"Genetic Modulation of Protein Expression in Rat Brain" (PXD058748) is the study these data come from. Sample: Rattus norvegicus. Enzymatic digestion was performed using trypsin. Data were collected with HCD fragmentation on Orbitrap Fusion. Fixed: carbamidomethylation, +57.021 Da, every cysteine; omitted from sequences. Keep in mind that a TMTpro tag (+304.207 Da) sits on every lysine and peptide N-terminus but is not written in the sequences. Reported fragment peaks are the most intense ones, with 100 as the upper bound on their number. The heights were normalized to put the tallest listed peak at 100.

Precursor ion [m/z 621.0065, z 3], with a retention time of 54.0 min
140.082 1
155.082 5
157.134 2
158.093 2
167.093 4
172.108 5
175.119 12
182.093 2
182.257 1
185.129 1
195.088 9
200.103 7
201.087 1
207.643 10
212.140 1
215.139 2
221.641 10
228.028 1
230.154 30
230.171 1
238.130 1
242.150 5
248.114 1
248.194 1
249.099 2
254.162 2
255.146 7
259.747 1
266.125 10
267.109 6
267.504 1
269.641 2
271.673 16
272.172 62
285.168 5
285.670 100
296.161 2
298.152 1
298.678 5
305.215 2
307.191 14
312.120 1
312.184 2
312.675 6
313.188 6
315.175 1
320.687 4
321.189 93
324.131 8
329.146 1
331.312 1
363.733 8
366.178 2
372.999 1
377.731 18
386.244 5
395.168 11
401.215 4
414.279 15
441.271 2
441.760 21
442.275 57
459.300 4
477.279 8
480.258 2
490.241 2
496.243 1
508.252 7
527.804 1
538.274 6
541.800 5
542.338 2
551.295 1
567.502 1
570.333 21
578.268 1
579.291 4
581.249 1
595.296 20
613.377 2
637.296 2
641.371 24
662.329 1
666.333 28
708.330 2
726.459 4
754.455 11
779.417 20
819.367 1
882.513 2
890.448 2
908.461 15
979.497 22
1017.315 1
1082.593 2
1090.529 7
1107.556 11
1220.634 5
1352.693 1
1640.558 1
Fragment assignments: y1 = 175.119, y2 = 272.172, y3 = 401.215, y4 = 538.274, y4++ = 269.641, y5 = 595.296, y5++ = 298.152, y6 = 666.333, y7 = 779.417, y8 = 908.461, y9 = 979.497, y10 = 1107.556, y11 = 1220.634, b1 = 442.275, b1++ = 221.641, b2 = 570.333, b2++ = 285.670, b3 = 641.371, b3++ = 321.189, b4 = 754.455, b4++ = 377.731, b5 = 882.513, b5++ = 441.760, b6++ = 477.279, b7 = 1082.593, b7++ = 541.800, y1-NH3 = 158.093, y2-H2O = 254.162, y2-NH3 = 255.146, y5-NH3 = 578.268, y8-H2O = 890.448, y10-NH3 = 1090.529, b3-H2O++ = 312.184, b3-NH3++ = 312.675, a1 = 414.279, a2 = 542.338, a3 = 613.377, a4 = 726.459, internal AL-CO = 157.134, internal GH-CO = 167.093, internal QA-CO = 172.108, internal AL = 185.129, internal GH = 195.088, internal QA = 200.103, internal AE = 201.087, internal LQ = 242.150, internal HE-H2O = 249.099, internal AGH = 266.125, internal HE = 267.109, internal QAL = 313.188, internal GHE = 324.131, internal QAE = 329.146, internal AGHE = 395.168, cleaved tag = 305.215
Likeliest peptide: HQALQAEIAGHEPR
Estimated confidence: 99%
Modifications: only the fixed ones; Molecular formula: C74[13C]7H130N24[15N]2O24; Calculated monoisotopic mass: 1859.9927 Da; Explained intensity: 82%; Bonds covered: 13 of 13; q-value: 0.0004